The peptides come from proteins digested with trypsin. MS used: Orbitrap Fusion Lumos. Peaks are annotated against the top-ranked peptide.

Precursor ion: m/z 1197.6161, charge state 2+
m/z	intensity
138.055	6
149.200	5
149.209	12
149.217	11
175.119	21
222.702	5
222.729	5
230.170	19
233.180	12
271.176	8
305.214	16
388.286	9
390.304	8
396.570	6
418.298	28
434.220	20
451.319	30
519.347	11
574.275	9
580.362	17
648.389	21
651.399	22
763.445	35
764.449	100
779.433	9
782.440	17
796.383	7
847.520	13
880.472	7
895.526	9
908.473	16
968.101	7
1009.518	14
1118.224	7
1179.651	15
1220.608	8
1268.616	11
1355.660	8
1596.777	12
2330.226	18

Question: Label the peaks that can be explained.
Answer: y1 +K(tmtpro) = 451.319, y2 +E = 580.362, y3 +A = 651.399, y4 +M = 782.440, y5 +L = 895.526, b1 +(tmtpro)-L = 418.298, b2 +T = 519.347, b3 +E = 648.389, b4 +M = 779.433, b5 +E = 908.473, b6 +T = 1009.518, b8-CH4SO = 1220.608, a1 = 390.304, a5 = 880.472, tag ion = 305.214

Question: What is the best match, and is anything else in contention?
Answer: (tmtpro)-LTEMETM(ox)QSQLMAEK(tmtpro) (0.90); or (tmtpro)-LTEMETMQSQLM(ox)AEK(tmtpro) (0.10)